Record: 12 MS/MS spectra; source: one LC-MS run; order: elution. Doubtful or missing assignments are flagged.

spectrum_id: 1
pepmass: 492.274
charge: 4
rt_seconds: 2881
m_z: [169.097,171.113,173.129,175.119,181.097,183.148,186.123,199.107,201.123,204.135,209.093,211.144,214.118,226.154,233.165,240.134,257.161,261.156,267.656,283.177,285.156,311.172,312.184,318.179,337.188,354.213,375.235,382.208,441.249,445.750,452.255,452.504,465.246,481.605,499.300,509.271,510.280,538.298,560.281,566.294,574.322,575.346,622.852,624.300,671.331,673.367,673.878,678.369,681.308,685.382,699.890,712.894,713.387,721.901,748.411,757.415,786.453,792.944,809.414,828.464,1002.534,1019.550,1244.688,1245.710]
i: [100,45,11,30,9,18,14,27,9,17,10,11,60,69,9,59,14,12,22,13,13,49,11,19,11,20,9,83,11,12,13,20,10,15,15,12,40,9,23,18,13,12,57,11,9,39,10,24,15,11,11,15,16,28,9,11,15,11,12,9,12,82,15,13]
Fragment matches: no ion series assigned
Hits: unknown

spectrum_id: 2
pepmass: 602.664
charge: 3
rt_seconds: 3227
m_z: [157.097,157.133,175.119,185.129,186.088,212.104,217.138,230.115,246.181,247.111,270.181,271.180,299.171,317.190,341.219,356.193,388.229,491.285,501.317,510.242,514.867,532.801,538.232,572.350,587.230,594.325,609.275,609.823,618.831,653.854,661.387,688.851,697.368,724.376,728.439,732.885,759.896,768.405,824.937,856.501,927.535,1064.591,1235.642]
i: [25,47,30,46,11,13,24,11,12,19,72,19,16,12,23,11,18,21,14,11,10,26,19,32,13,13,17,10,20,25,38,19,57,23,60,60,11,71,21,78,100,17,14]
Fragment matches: 175.119 y1 +R; 317.190 y3 +AA; 388.229 y4 +A; 501.317 y5 +L; 572.350 y6 +A; 728.439 y8 +GV; 856.501 y9 +Q; 927.535 y10 +A; 1064.591 y11 +H; 532.801 y11^2; 1235.642 y13 +GN; 653.854 y14^2 +A; 697.368 y15^2 +S; 732.885 y16^2 +A; 768.405 y17^2 +A; 824.937 y18^2 +I; 157.097 b2 +GV; 270.181 b3 +I; 341.219 b4 +A; 609.823 y13-17^2; 688.851 y15-17^2; 759.896 y17-17^2; 157.133 int(IA-28); 185.129 int(IA); 186.088 int(QG); 212.104 int(AAS-18); 230.115 int(AAS); 356.193 int(AQGV)
Hits:
1) GVIAASAGNHAQGVALAAAR with an M+1 precursor (0.99)

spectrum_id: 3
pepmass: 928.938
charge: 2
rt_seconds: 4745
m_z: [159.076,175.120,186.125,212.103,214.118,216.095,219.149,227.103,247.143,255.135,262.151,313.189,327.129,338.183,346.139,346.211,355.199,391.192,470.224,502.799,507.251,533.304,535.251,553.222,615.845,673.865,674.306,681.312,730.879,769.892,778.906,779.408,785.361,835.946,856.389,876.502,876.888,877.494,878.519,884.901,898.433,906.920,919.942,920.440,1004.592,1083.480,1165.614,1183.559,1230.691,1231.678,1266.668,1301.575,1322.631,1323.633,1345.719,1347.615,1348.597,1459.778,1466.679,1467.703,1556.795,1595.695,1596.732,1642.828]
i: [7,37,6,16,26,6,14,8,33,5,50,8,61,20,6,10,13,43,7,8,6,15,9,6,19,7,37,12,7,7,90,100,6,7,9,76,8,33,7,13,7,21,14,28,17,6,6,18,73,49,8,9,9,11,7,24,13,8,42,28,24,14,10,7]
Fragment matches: 175.120 y1 +R; 262.151 y2 +S; 391.192 y3 +E; 674.306 y6 +PAD; 1322.631 y12; 214.118 b2 +VN; 313.189 b3 +V; 535.251 b5 +AE[+21.9819]; 1183.559 b11; 1466.679 b14 +PAD; 1595.695 b15 +E; 186.125 a2; 507.251 a5; 919.942 precursor-18^2; 920.440 precursor-17^2; 1323.633 y12 M+1
Hits:
1) VNVAEGTLTFEPADESR with a sodium ion in place of a proton (+21.982 Da) (unlocalised) (0.25)
2) something unlisted (0.75)

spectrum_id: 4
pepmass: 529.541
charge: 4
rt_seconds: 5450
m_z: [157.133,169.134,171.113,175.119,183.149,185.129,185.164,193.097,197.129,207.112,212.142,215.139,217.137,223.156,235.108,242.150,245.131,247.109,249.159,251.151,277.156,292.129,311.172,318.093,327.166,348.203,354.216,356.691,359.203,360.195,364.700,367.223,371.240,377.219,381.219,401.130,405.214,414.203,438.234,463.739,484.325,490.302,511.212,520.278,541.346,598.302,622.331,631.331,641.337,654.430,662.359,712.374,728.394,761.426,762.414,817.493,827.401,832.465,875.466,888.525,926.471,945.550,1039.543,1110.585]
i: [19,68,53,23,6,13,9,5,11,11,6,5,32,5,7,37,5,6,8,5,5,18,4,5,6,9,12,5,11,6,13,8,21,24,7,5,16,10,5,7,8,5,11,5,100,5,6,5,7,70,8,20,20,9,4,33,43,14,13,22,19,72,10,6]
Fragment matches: 175.119 y1 +R; 359.203 y3 +PS; 641.337 y6 +N[-17.0265]GK; 712.374 y7 +A; 356.691 y7^2; 827.401 y8 +D; 414.203 y8^2; 926.471 y9 +V; 463.739 y9^2; 1039.543 y10 +L; 520.278 y10^2; 1110.585 y11 +A; 662.359 y13^2 +NV; 762.414 y15^2 +IS; 245.131 b2 +LM; 217.137 a2; 348.203 int(PLH)
Hits:
1) LMPLHISNVALVDAN[-17.0265]GKPSR (0.70)
2) something unlisted (0.30)

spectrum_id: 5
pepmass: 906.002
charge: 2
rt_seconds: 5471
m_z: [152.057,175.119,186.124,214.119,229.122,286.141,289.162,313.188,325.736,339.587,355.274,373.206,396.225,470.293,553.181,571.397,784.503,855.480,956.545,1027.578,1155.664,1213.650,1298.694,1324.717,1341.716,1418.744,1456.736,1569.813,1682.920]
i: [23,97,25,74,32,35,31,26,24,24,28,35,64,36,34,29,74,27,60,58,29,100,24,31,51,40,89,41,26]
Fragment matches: 175.119 y1 +R; 571.397 y5; 784.503 y7 +NV; 956.545 y9 +GD; 1027.578 y10 +A; 1213.650 y12 +GQ[+0.9840]; 1341.716 y13 +Q; 1456.736 y14 +D; 1569.813 y15 +L; 1682.920 y16 +L; 355.274 b3 +KLL; 470.293 b4 +D; 186.124 int(NV-28); 214.119 int(NV)
Hits:
1) KLLDQGQ[+0.9840]AGDNVGLLLR (0.90)

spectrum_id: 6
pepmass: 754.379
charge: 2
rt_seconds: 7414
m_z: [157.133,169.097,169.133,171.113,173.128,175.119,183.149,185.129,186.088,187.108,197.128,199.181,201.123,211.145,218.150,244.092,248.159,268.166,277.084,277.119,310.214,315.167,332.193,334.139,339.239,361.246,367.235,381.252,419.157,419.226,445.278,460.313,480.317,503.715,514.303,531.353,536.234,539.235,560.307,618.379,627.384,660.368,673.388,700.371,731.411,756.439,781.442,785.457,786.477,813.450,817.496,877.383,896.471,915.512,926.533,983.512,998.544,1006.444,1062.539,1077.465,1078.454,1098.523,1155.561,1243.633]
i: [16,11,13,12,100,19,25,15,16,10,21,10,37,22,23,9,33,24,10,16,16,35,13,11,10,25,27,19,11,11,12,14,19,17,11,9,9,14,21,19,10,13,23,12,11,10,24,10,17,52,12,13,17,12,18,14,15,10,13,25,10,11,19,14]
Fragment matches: 218.150 y2 +AK; 445.278 y4 +NI; 560.307 y5 +N[+0.9840]; 673.388 y6 +I; 786.477 y7 +L; 915.512 y8 +E; 1062.539 y9 +M[+15.9949]; 201.123 b2 +TV; 315.167 b3 +N; 1243.633 y11-64; 173.128 a2
Hits:
1) TVNMM[+15.9949]ELIN[+0.9840]NIAK (0.90)

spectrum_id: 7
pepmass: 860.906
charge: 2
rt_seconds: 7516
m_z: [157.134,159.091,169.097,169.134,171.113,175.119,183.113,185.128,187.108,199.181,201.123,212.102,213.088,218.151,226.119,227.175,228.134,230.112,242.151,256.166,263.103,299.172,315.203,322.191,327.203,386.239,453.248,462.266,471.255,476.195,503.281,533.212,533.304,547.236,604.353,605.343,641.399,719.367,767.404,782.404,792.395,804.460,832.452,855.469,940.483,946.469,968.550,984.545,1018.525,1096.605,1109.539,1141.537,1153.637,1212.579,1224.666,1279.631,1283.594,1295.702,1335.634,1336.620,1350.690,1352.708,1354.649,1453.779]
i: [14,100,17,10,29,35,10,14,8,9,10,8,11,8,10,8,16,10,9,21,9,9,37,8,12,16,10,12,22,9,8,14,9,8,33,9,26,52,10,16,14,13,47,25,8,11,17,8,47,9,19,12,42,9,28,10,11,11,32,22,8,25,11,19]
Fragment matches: 175.119 y1 +R; 462.266 y4 +SSL; 533.304 y5 +A; 719.367 y7 +DA; 832.452 y8 +I; 1018.525 y9 +W; 1335.634 y12 +N[-17.0265]GY; 212.102 int(AAS-18); 230.112 int(AAS); 159.091 W immonium
Hits:
1) AAGWN[-17.0265]GYWIDAASSLR (0.70)
2) something unlisted (0.30)

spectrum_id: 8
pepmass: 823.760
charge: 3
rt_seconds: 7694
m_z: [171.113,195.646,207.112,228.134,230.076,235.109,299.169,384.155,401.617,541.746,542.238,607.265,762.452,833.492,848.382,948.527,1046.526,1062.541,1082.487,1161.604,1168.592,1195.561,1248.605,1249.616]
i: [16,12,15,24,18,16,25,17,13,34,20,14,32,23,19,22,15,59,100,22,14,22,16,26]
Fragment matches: 762.452 y7; 833.492 y8 +A; 948.527 y9 +N[+0.9840]; 1062.541 y10 +N; 1161.604 y11 +V; 235.109 b2 +YA; 607.265 b5 +EKD; 1082.487 b10; 541.746 b10^2; 1195.561 b11 +I; 207.112 a2; 171.113 int(GI); 230.076 int(NN[+0.9840])
Hits:
1) YAEKDFGGVDILVNN[+0.9840]AGIQFVAK (0.80)
2) YAEKDFGGVDILVN[+0.9840]NAGIQFVAK (0.10)
Localization is not certain.

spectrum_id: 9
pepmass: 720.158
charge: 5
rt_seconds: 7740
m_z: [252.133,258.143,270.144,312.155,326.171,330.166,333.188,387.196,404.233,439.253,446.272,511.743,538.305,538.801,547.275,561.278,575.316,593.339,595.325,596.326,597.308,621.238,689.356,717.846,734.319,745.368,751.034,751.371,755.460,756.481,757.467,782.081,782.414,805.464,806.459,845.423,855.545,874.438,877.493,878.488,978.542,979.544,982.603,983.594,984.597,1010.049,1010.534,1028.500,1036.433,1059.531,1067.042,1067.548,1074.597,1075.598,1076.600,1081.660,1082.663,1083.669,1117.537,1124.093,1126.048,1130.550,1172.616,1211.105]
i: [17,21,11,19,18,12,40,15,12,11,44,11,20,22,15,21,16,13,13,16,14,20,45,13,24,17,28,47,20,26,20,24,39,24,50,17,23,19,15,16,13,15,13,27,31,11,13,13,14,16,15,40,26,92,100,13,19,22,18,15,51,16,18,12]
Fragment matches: 333.188 y3 +GTR; 446.272 y4 +I; 575.316 y5 +E; 689.356 y6 +N; 874.438 y8 +GQ; 1059.531 y10 +GQ; 1130.550 y11 +A; 1126.048 y20^2; 751.034 y20^3; 1211.105 y22^2 +GI; 621.238 b5; 734.319 b6 +I; 1117.537 y20-17^2; 258.143 int(SLG); 312.155 int(LES-18); 326.171 int(PVE); 330.166 int(LES); 439.253 int(IPVE); 751.371 y20^3 M+1
Hits:
1) SEMC[+57.0215]LILESLGIPVEVHHH[+57.0215]EVAGQGQNEIGTR (0.10)
2) SEMC[+57.0215]LILESLGIPVEVHH[+57.0215]HEVAGQGQNEIGTR (0.10)
3) SEMC[+57.0215]LILESLGIPVEVH[+57.0215]HHEVAGQGQNEIGTR (0.10)
4) something unlisted (0.70)
Localization is not certain.

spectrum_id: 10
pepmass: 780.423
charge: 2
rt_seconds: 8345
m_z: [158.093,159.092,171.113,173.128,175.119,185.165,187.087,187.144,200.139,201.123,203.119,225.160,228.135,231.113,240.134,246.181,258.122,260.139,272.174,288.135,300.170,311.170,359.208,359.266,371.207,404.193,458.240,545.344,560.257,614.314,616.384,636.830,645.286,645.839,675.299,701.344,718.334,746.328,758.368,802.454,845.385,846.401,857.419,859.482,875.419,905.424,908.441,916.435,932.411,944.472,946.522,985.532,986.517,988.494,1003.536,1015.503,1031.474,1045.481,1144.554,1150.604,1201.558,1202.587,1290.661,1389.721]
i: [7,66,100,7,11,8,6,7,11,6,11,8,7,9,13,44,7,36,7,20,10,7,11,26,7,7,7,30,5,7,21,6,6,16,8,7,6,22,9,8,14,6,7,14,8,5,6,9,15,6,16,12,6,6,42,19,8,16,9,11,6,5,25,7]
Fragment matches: 246.181 y2 +VK; 359.266 y3 +L; 545.344 y4 +W; 616.384 y5 +A; 802.454 y6 +W; 859.482 y7 +G; 946.522 y8 +S; 1003.536 y9 +G; 1150.604 y10 +F; 1290.661 y12 +GT[-18.0106]; 645.839 y12^2; 1389.721 y13 +V; 171.113 b2 +VA; 758.368 b9; 944.472 b10 +W; 1015.503 b11 +A; 1201.558 b12 +W; 985.532 y9-18; 986.517 y9-17; 636.830 y12-18^2; 203.119 int(T[-18.0106]F-28); 228.135 int(AVG); 231.113 int(T[-18.0106]F); 240.134 int(VGT[-18.0106]); 258.122 int(WA); 272.174 int(WL-28); 288.135 int(GT[-18.0106]F); 300.170 int(WL); 311.170 int(AVGT[-18.0106]); 371.207 int(AWL); 159.092 W immonium
Hits:
1) VAVGT[-18.0106]FGSGWAWLVK (0.90)

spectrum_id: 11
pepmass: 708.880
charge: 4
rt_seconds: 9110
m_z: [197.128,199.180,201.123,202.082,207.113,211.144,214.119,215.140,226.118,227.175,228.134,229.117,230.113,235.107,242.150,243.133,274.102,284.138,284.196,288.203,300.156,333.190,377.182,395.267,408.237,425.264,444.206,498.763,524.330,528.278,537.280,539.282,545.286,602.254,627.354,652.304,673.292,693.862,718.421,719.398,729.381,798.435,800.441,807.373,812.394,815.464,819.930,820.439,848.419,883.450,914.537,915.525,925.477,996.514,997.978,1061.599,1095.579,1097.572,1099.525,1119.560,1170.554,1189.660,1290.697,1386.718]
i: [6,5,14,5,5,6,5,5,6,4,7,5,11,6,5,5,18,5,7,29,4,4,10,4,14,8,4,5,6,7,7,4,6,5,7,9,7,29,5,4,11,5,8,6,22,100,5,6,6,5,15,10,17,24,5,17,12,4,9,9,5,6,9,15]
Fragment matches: 288.203 y2 +LR; 425.264 y3 +H; 524.330 y4 +V; 718.421 y6 +GH; 815.464 y7 +P; 408.237 y7^2; 914.537 y8 +V; 1061.599 y9 +F; 1189.660 y10 +Q; 1290.697 y11 +T; 719.398 y12^2 +F; 819.930 y14^2 +NS; 602.254 b6; 812.394 b8 +PI; 925.477 b9 +I; 996.514 b10 +A; 498.763 b10^2; 1095.579 b11 +V; 798.435 y7-17; 539.282 b11-18^2; 197.128 int(VP); 199.180 int(II-28); 202.082 int(NS); 207.113 int(SF-28); 211.144 int(PI); 214.119 int(VN); 227.175 int(II); 230.113 int(TQ); 235.107 int(SF); 284.196 int(IAV); 333.190 int(FGK); 377.182 int(FTQ); 395.267 int(PIIA); 820.439 y14^2 M+1
Hits:
1) D[-18.0106]GDFGKPIIAVVNSFTQFVPGHVHLR (0.45)
2) DGD[-18.0106]FGKPIIAVVNSFTQFVPGHVHLR (0.45)
3) something unlisted (0.10)
Localization is not certain.

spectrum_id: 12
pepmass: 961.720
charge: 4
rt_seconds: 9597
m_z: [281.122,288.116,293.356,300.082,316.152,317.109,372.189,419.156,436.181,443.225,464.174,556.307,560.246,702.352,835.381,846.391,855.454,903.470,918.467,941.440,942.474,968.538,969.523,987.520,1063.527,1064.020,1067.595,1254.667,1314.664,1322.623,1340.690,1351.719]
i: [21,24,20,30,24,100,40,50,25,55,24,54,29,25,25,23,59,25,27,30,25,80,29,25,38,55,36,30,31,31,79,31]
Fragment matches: 372.189 y3 +QD[-18.0106]K; 443.225 y4 +A; 556.307 y5 +L; 855.454 y8 +DAI; 968.538 y9 +L; 1067.595 y10 +V; 1340.690 y13 +SDA; 317.109 b3 +SND; 464.174 b4 +F; 835.381 b23^3; 300.082 b3-17; 560.246 b5-17; 436.181 a4; 316.152 int(ESV)
Hits:
1) SNDFLFTSESVSEGHPDKVADQISDAVLDAILAQD[-18.0106]K (0.40)
2) something unlisted (0.60)

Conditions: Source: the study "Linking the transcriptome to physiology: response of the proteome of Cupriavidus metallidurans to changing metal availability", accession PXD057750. Species sampled: Cupriavidus metallidurans CH34. Recorded for this sample: medium: Tris-buffered mineral salt medium with sodium gluconate. The digestion used trypsin. The fragmentation method was HCD, and the measurements were made on Orbitrap Exploris 480.